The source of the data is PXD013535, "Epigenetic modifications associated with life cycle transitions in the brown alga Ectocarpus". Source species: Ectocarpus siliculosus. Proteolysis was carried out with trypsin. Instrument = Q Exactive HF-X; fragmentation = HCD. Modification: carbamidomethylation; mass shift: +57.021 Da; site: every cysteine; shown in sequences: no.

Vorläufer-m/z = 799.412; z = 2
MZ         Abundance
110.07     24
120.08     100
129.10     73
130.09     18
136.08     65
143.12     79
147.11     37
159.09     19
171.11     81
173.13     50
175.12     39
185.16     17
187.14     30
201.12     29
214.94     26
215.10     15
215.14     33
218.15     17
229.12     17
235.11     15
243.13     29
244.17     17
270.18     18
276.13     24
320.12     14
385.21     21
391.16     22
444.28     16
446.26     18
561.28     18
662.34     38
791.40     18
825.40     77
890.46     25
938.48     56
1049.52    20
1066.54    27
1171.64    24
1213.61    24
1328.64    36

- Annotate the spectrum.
  y(1) at 147.11, y(2) at 218.15, y(4) at 446.26, y(6) at 662.34, y(7) at 825.40, y(8) at 938.48, y(9) at 1066.54, y(10) at 1213.61, y(11) at 1328.64, b(2) at 171.11, b(3) at 270.18, b(4) at 385.21, y(1)-H2O at 129.10, y(1)-NH3 at 130.09, y(2)-NH3 at 201.12, y(9)-NH3 at 1049.52, a(2) at 143.12, internal VD at 215.10, internal DL at 229.12, internal FQ at 276.13, immonium F at 120.08, immonium Y at 136.08

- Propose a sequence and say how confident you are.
  1) GLVDFQIYTDDLAK: secure

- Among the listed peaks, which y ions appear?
  y1, y2, y4, y6, y7, y8, y9, y10 and y11.

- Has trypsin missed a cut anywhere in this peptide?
  It has none.